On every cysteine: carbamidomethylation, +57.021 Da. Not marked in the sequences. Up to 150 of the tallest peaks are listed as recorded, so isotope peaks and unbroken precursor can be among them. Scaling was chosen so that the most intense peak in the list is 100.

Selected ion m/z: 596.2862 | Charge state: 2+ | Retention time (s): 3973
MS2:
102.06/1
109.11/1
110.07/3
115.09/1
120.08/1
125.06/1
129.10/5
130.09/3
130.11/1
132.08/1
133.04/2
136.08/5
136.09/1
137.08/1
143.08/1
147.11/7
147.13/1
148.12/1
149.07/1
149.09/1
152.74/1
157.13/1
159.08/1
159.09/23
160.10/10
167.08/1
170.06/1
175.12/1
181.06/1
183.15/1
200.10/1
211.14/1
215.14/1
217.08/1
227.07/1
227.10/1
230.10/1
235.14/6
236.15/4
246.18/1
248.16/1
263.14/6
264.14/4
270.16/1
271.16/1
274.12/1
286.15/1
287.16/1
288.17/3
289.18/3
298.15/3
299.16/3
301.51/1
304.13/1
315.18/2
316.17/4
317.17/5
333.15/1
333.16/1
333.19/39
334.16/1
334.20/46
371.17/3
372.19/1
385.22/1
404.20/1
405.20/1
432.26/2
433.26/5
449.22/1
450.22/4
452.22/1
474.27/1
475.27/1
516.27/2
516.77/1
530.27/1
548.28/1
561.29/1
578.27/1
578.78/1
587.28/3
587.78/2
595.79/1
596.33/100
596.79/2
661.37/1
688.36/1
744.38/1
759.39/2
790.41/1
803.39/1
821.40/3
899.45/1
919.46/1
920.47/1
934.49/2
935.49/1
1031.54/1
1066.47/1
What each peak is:
y1: 147.11
y2: 248.16
y3: 385.22
y4: 548.28
y5: 661.37
y6: 821.40
y7: 934.49
y8: 1031.54
y8++: 516.27
b3: 371.17
y1-H2O: 129.10
y1-NH3: 130.09
y4-H2O: 530.27
y6-H2O: 803.39
a1: 133.04
a2: 230.10
p-H2O++: 587.28
imm. H: 110.07
imm. Y: 136.08
y1-H2O M+1: 130.11
imm. Y M+1: 137.08
y1 M+1: 148.12
y8++ M+1: 516.77
p-H2O++ M+1: 587.78
y7 M+1: 935.49
Rank 1: CPLCLYHTK, probability 0.99
Modifications: only the fixed ones
Precursor mass error: +0.2 ppm
Order not shown by the fragments: none

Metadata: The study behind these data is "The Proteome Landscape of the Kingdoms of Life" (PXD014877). Experimental condition: organism: Gallus gallus; fraction: high-pH fraction 7. Digestion of the proteins employed trypsin. Spectra were recorded on Q Exactive using HCD fragmentation.